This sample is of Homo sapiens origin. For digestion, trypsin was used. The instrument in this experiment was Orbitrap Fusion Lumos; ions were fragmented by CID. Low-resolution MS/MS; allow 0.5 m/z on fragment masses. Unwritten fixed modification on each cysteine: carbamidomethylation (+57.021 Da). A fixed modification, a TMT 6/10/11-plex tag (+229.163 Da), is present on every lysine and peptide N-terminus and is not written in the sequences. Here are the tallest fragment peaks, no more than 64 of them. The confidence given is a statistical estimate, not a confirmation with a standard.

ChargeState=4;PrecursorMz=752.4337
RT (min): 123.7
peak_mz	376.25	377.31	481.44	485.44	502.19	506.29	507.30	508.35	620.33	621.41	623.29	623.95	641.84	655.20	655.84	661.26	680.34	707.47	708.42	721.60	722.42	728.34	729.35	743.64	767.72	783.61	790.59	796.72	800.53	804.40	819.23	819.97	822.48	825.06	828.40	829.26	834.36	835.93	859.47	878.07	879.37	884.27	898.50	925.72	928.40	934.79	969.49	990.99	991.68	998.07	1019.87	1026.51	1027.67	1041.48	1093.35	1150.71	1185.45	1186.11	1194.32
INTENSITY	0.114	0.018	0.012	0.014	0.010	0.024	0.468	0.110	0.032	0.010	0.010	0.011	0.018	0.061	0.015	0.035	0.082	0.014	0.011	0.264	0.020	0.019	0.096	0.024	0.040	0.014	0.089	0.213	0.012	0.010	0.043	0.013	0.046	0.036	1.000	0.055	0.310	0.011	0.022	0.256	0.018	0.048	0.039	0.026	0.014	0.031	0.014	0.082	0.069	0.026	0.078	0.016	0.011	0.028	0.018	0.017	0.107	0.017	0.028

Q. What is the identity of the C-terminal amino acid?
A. Lysine, written K.

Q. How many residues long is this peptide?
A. It contains 21 residues.

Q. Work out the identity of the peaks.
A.
  376.25 y1
  377.31 y1 M+1
  507.30 y2
  508.35 y2 M+1
  620.33 y3
  621.41 y3 M+1
  721.60 b9^2
  822.48 y5
  884.27 b12^2
  925.72 b13-H2O^2
  934.79 b13^2
  990.99 b14^2
  1019.87 b15^2
  1194.32 b18^2

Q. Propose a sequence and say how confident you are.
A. EQIVTIGNKPVETIGFDSIMK (confidence 99%)

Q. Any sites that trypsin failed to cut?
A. No site was missed.

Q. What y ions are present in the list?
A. y1, y2, y3 and y5.